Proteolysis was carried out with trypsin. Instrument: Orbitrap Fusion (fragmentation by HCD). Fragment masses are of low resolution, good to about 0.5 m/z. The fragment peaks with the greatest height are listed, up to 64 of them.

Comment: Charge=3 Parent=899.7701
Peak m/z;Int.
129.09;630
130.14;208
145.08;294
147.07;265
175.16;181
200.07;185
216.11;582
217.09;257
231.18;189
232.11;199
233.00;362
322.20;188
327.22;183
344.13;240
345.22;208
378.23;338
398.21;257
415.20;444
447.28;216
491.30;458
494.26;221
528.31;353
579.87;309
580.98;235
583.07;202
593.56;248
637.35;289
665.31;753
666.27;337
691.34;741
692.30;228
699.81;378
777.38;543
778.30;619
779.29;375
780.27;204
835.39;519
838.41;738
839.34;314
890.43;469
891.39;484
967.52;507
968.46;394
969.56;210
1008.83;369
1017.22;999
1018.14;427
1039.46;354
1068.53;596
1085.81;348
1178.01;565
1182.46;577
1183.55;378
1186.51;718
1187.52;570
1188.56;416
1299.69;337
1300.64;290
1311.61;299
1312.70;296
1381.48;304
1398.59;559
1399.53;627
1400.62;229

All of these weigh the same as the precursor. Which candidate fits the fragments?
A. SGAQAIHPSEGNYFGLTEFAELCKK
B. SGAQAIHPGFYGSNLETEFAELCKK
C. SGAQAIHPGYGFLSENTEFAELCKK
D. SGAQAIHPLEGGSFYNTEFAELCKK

SGAQAIHPGYGFLSENTEFAELCKK, option C. How many b and y ions does each candidate match? 19 for A, 21 for B, 24 for C and 19 for D.

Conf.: 99%
Assigned peaks:
129.09	y(1)-H2O
145.08	b(2)
147.07	y(1)
216.11	b(3)
344.13	b(4)
378.23	y(3)
398.21	b(5)-NH3
415.20	b(5)
491.30	y(4)
528.31	b(6)
593.56	b(12)^2
637.35	a(7)
665.31	b(7)
666.27	b(7) iso1
691.34	y(6)
692.30	y(6) iso1
699.81	y(12)^2
838.41	y(7)
839.34	y(7) iso1
967.52	y(8)
1017.22	y(18)^2
1039.46	b(11) or b(20)^2
1068.53	y(9)
1085.81	y(19)^2
1178.01	y(21)^2
1182.46	y(10)
1183.55	y(10) iso1
1186.51	b(12)
1187.52	b(12) iso1
1299.69	b(13)
1300.64	b(13) iso1
1311.61	y(11)
1312.70	y(11) iso1
1398.59	y(12)